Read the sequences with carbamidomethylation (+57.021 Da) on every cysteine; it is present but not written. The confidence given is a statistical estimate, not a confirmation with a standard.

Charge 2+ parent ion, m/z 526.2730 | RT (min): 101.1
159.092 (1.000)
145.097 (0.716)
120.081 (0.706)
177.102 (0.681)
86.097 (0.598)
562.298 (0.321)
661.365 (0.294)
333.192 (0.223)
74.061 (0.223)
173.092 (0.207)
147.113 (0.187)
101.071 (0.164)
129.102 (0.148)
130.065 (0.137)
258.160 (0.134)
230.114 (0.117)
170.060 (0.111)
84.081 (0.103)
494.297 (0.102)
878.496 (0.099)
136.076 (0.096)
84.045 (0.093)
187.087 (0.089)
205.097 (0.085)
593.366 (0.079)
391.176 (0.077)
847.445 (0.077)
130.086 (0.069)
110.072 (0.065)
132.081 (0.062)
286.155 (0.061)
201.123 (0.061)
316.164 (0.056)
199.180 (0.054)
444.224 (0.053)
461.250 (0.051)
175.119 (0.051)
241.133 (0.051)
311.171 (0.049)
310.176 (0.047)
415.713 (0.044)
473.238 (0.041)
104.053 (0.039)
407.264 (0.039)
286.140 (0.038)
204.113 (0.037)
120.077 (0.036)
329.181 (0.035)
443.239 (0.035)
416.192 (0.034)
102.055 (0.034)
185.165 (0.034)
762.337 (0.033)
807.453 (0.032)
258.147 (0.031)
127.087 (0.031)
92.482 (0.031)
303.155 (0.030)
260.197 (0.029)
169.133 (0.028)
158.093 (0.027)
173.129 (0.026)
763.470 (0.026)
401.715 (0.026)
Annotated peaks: 74.061 is imm. T, 84.045 is imm. Q-NH3, 84.081 is imm. K-NH3, 101.071 is imm. Q, 120.081 is imm. F, 129.102 is y1-H2O, 130.086 is y1-NH3, 147.113 is y1, 159.092 is imm. W, 173.129 is VT-CO internal, 177.102 is a2, 187.087 is b2-H2O, 201.123 is VT internal, 205.097 is b2, 230.114 is TQ internal, 258.160 is WV-CO internal, 286.155 is WV internal, 311.171 is VTQ-H2O internal, 316.164 is y2-NH3, 329.181 is VTQ internal, 333.192 is y2, 391.176 is b3, 415.713 is y6-NH3^2, 416.192 is TQW internal, 443.239 is y3-H2O, 444.224 is y3-NH3, 461.250 is y3, 562.298 is y4, 661.365 is y5, 847.445 is y6
ID: GFWVTQWK (99%)
Monoisotopic mass: 1050.5287 Da
Precursor mass error: +2.6 ppm
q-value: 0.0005
Precursor neutral mass: 1050.531 Da
Stretches of unproven order: G1-F2
Likely interfering peptide: TADGIVSFLK [z=2] - 173.092 is b2, 260.197 is y2, 407.264 is y3, 494.297 is y4, 593.366 is y5, 763.470 is y7, 878.496 is y8

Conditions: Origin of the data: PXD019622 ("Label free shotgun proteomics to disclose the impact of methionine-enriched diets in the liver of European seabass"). The sample under study is from Dicentrarchus labrax. Sample conditions: material: liver; time: 85 days of feeding. The digestion used trypsin. MS/MS acquired on Q Exactive.